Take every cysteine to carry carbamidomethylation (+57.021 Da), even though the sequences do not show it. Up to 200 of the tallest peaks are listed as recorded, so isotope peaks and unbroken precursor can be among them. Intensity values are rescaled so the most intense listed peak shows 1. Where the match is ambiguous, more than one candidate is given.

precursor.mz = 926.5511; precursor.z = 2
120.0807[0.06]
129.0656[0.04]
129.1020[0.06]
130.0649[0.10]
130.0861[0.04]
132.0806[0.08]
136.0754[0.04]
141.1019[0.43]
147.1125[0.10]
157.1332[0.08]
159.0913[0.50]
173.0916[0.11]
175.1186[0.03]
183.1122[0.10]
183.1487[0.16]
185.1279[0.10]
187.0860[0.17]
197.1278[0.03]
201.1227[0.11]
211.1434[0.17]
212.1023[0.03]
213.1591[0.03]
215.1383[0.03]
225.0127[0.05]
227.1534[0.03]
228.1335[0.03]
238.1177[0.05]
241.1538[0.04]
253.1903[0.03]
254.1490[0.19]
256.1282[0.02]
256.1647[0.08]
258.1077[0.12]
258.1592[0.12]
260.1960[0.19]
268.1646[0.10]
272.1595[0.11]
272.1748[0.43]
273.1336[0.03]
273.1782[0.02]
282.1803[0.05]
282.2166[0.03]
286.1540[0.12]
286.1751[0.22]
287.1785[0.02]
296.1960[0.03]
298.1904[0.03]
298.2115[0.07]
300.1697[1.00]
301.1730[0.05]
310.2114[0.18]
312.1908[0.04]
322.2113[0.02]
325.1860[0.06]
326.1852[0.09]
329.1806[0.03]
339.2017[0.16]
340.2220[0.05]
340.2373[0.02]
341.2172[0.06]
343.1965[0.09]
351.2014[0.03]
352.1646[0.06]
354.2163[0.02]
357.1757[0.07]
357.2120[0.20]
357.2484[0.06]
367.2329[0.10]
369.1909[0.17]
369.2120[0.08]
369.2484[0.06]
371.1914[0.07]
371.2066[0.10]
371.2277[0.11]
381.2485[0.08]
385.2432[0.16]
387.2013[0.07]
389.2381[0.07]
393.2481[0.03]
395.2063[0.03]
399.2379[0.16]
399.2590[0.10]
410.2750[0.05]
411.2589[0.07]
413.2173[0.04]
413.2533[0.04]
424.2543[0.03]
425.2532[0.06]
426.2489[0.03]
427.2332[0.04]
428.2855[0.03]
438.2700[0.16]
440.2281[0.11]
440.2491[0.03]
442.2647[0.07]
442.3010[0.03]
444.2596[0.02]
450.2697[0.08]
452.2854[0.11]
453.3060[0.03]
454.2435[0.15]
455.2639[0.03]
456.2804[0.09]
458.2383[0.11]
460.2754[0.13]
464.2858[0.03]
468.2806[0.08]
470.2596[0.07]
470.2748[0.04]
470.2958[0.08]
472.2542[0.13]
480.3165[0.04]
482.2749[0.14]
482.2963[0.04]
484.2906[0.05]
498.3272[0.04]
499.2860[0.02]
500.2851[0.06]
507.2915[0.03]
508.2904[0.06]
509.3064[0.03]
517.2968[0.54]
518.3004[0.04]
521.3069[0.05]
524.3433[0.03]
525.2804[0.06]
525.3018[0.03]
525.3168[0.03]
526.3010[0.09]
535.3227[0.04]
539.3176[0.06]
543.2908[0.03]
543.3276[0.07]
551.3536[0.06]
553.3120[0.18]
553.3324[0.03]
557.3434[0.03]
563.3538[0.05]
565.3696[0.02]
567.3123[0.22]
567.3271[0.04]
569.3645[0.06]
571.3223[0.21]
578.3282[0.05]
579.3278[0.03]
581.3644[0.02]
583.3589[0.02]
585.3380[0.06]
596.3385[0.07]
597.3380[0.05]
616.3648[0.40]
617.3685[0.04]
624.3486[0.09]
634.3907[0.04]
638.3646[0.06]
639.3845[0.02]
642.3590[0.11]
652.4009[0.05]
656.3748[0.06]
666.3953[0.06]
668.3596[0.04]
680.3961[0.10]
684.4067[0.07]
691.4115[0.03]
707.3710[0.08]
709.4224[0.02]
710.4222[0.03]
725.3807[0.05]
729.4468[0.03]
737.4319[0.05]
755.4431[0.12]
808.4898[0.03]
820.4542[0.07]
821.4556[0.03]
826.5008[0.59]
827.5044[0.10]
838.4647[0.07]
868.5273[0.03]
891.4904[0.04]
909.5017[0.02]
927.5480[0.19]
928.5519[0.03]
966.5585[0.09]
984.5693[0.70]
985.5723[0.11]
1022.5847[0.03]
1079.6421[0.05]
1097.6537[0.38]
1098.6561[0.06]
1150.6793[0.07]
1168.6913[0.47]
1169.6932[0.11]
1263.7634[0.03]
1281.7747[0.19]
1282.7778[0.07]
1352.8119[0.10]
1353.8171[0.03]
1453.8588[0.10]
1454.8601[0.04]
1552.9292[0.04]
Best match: LWVTAIAIGTPIVGAEIK
Probability: 0.99
PTMs: none
Precursor mass error: +0.4 ppm
Explained intensity: 67%
Bond coverage: 15 of 17
What each peak is: 129.0656 (internal GA), 129.1020 (y1-H2O), 130.0861 (y1-NH3), 147.1125 (y1), 157.1332 (internal AI-CO), 159.0913 (imm(W)), 173.0916 (internal TA), 183.1122 (internal VT-H2O), 183.1487 (internal PI-CO), 185.1279 (internal AI), 201.1227 (internal VT), 211.1434 (internal PI), 213.1591 (internal IV), 228.1335 (internal VGA), 238.1177 (internal GTP-H2O), 254.1490 (internal VTA-H2O), 256.1282 (internal GTP), 256.1647 (internal AIA), 258.1077 (internal GAE), 258.1592 (internal WV-CO), 260.1960 (y2), 268.1646 (internal TAI-H2O), 272.1595 (internal VTA), 272.1748 (a2), 273.1782 (a2 M+1), 286.1540 (internal WV), 286.1751 (internal TAI), 287.1785 (internal TAI M+1), 298.2115 (internal IAI), 300.1697 (b2), 301.1730 (b2 M+1), 310.2114 (internal PIV), 312.1908 (internal TPI), 341.2172 (internal IVGA), 343.1965 (internal AIGT), 357.1757 (internal VGAE), 357.2120 (internal TAIA), 367.2329 (internal PIVG), 369.1909 (internal WVT-H2O), 369.2120 (internal IGTP), 369.2484 (internal AIAI), 371.1914 (internal GAEI), 371.2277 (y3-H2O), 385.2432 (internal VTAI), 387.2013 (internal WVT), 389.2381 (y3), 399.2379 (b3), 411.2589 (internal TPIV), 438.2700 (internal PIVGA), 442.2647 (y4-H2O), 458.2383 (internal WVTA), 460.2754 (y4), 482.2749 (b4-H2O), 499.2860 (y5-H2O), 500.2851 (b4), 517.2968 (y5), 518.3004 (y5 M+1), 543.3276 (a5), 553.3120 (b5-H2O), 567.3123 (internal PIVGAE), 571.3223 (b5), 616.3648 (y6), 617.3685 (y6 M+1), 666.3953 (b6-H2O), 684.4067 (b6), 729.4468 (y7), 737.4319 (b7-H2O), 755.4431 (b7), 808.4898 (y8-H2O), 826.5008 (y8), 827.5044 (y8 M+1), 868.5273 (b8), 966.5585 (y10-H2O), 984.5693 (y10), 985.5723 (y10 M+1), 1079.6421 (y11-H2O), 1097.6537 (y11), 1098.6561 (y11 M+1), 1150.6793 (y12-H2O), 1168.6913 (y12), 1169.6932 (y12 M+1), 1263.7634 (y13-H2O), 1281.7747 (y13), 1282.7778 (y13 M+1), 1352.8119 (y14), 1353.8171 (y14 M+1), 1453.8588 (y15), 1454.8601 (y15 M+1), 1552.9292 (y16)

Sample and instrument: The study covers Candidatus Kuenenia stuttgartensis and Candidatus Brocadia sapporoensis. The sample: material: enrichment culture biomass. Protease for the digest: trypsin. Spectra were recorded on Q Exactive using HCD fragmentation.